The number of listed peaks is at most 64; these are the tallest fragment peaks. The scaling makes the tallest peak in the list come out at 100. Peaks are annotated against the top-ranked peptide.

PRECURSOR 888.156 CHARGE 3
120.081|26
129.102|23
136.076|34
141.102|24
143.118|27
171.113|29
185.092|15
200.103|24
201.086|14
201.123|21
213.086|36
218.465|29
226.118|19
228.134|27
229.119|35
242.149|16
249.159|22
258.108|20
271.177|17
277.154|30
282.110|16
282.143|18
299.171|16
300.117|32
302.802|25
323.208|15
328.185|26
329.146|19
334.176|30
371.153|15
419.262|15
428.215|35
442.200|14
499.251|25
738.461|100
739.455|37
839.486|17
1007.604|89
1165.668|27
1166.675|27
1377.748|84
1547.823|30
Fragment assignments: 136.076 = Y immonium | 143.118 = a2 | 171.113 = b2 | 185.092 = int(PD-CO) | 200.103 = int(AQ) | 201.086 = int(AE) | 201.123 = int(EV-CO) | 213.086 = int(PD) | 228.134 = b3 | 229.119 = int(EV) | 242.149 = int(QL) | 249.159 = int(LY-CO) | 258.108 = int(GAE) | 271.177 = y2-NH3 | 277.154 = int(LY) | 282.110 = int(PDS-H2O) | 299.171 = b4 | 300.117 = int(PDS) | 323.208 = int(PPK) | 329.146 = int(AGAE) | 334.176 = int(YLG) | 428.215 = b5 | 738.461 = y6 | 1007.604 = y9 | 1165.668 = y11 | 1166.675 = y11 iso1 | 1377.748 = y13
Best match: VAGAEVAQLYLGLPDSAPATPPKQLR (0.45); VAGAEVAQLYIGLPDSAPATPPKQLR (0.45)

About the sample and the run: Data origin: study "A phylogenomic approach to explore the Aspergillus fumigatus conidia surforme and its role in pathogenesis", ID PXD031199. Sample details: material: conidial surface peptides (trypsin shaving); medium: potato dextrose agar. Enzyme: trypsin. Tandem mass spectra were obtained on Q Exactive HF.